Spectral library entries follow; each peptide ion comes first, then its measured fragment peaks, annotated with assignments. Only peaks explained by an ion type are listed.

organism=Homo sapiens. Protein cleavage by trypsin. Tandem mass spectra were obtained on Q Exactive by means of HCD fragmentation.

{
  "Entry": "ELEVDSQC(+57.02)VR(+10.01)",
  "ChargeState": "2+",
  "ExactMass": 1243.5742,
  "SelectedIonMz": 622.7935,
  "ms2": [[101.071, 20, "immonium Q"], [102.055, 49, "a1+"], [133.043, 9, "immonium C(cam)"], [185.127, 100, "y1+"], [215.138, 100, "a2+"], [225.122, 41, "b2-H2O+"], [243.133, 34, "b2+"], [284.195, 12, "y2+"], [354.164, 21, "b3-H2O+"], [372.175, 12, "b3+"], [444.225, 17, "y3+"], [491.155, 4, "int DSQC(+57.02)"], [555.256, 4, "y4-NH3+"], [572.284, 10, "y4+"], [659.314, 62, "y5+"], [774.339, 89, "y6+"], [873.407, 45, "y7+"], [984.442, 5, "y8-H2O+"], [1002.447, 43, "y8+"]]
}
Posterior probability: 0.99

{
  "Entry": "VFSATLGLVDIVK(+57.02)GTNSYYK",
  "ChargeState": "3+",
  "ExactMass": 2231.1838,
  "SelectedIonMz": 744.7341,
  "ms2": [[120.081, 100, "immonium F"], [129.102, 10, "y1-H2O+"], [130.086, 5, "y1-NH3+"], [131.081, 4, "int SA-CO"], [136.075, 21, "immonium Y"], [143.117, 6, "int LG-CO"], [147.112, 10, "y1+"], [159.076, 7, "int SA"], [171.112, 8, "int LG"], [187.143, 7, "int TL-CO"], [197.128, 3, "int TL-H2O"], [207.112, 4, "int FS-CO"], [215.103, 4, "int VD"], [215.138, 6, "int TL"], [217.097, 4, "int FS-H2O"], [219.148, 70, "a2+"], [235.106, 7, "int FS"], [242.112, 12, "int SAT-H2O"], [247.143, 25, "b2+"], [260.122, 12, "int SAT"], [270.181, 4, "int GLV"], [272.159, 9, "int TLG"], [284.196, 5, "int LGL"], [310.175, 15, "y2+"], [316.164, 10, "b3-H2O+"], [328.185, 7, "int LVD"], [334.174, 6, "b3+"], [385.204, 8, "int GLVD"], [387.204, 4, "b4-H2O+"], [560.270, 4, "y4+"], [672.840, 5, "y11++"], [674.310, 3, "y5+"], [722.375, 6, "y12++"], [775.357, 3, "y6+"], [807.427, 11, "y14++"], [832.380, 23, "y7+"], [863.970, 4, "y15++"], [914.490, 4, "y16++"], [993.526, 4, "y18++"], [1017.497, 23, "y8+"], [1116.565, 13, "y9+"], [1229.648, 6, "y10+"], [1344.674, 16, "y11+"], [1443.748, 9, "y12+"], [1613.844, 5, "y14+"]]
}
Posterior probability: 0.90

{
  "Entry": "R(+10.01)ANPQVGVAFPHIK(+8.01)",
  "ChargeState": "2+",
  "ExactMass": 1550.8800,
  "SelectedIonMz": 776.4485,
  "ms2": [[101.071, 26, "immonium Q"], [110.071, 35, "immonium H"], [120.081, 100, "immonium F"], [137.116, 56, "y1-H2O+"], [155.127, 68, "y1+"], [268.210, 19, "y2+"], [348.202, 7, "int PHI"], [405.267, 8, "y3+"], [416.735, 37, "b8++"], [452.255, 34, "b9++"], [502.322, 39, "y4+"], [642.844, 51, "b12++"], [659.344, 10, "b6-NH3+"], [733.391, 6, "b7+"], [832.455, 18, "b8+"], [875.501, 8, "a9+"], [903.493, 42, "b9+"], [1022.579, 44, "a10+"], [1050.568, 100, "b10+"]]
}
Posterior probability: 0.99

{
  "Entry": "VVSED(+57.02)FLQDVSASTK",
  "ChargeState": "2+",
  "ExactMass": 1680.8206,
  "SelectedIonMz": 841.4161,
  "ms2": [[101.071, 8, "immonium Q"], [102.055, 7, "immonium E"], [120.081, 15, "immonium F"], [129.102, 7, "y1-H2O+"], [130.086, 3, "y1-NH3+"], [147.113, 9, "y1+"], [169.097, 2, "int VS-H2O"], [171.076, 4, "int ST-H2O"], [171.149, 100, "a2+"], [187.108, 4, "int VS"], [189.087, 10, "int ST"], [199.071, 5, "int SE-H2O"], [199.144, 48, "b2+"], [217.082, 15, "int SE"], [230.149, 2, "y2-H2O+"], [233.164, 4, "int FL-CO"], [242.150, 4, "int LQ"], [244.093, 4, "int QD"], [248.160, 14, "y2+"], [261.160, 6, "int FL"], [268.165, 6, "b3-H2O+"], [284.088, 5, "int ED(+57.02)-H2O"], [286.176, 11, "b3+"], [292.128, 22, "int D(+57.02)F-CO"], [302.098, 10, "int ED(+57.02)"], [320.124, 17, "int D(+57.02)F"], [335.192, 20, "y3+"], [343.161, 4, "int QDV"], [357.175, 5, "int LQD"], [371.119, 8, "int SED(+57.02)-H2O"], [389.130, 38, "int SED(+57.02)"], [406.228, 15, "y4+"], [431.153, 4, "int ED(+57.02)F-H2O"], [433.209, 6, "int D(+57.02)FL"], [449.168, 3, "int ED(+57.02)F"], [493.261, 34, "y5+"], [536.201, 9, "int SED(+57.02)F"], [592.329, 18, "y6+"], [707.356, 27, "y7+"], [817.403, 6, "y8-H2O+"], [818.390, 15, "y8-NH3+"], [835.414, 31, "y8+"], [948.497, 27, "y9+"], [1095.572, 19, "y10+"], [1267.619, 17, "y11+"], [1466.668, 3, "y13-NH3+"], [1483.680, 18, "y13+"]]
}
Posterior probability: 0.90

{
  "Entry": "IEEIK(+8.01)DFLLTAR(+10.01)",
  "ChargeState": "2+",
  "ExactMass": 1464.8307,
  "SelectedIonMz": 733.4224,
  "ms2": [[102.055, 8, "immonium E"], [120.081, 3, "immonium F"], [185.127, 23, "y1+"], [199.181, 2, "int LL-CO"], [215.138, 74, "a2+"], [227.175, 2, "int LL"], [231.097, 6, "int EE-CO"], [241.081, 3, "int EE-H2O"], [243.133, 100, "b2+"], [250.200, 8, "int IK(+8.01)"], [256.164, 7, "y2+"], [259.092, 23, "int EE"], [344.181, 2, "a3+"], [357.211, 18, "y3+"], [372.176, 87, "b3+"], [376.187, 5, "int DFL"], [457.262, 3, "a4+"], [470.295, 25, "y4+"], [485.257, 6, "b4+"], [491.296, 21, "y8++"], [512.293, 2, "int IK(+8.01)DF"], [547.836, 9, "y9++"], [583.380, 23, "y5+"], [603.353, 21, "b5-H2O+"], [612.359, 11, "y10++"], [667.872, 13, "y11-H2O++"], [676.875, 20, "y11++"], [730.446, 56, "y6+"], [736.395, 8, "b6+"], [845.473, 87, "y7+"], [981.583, 79, "y8+"], [1094.667, 29, "y9+"], [1206.677, 2, "y10-NH3+"], [1223.711, 26, "y10+"], [1352.754, 4, "y11+"]]
}
Posterior probability: 0.99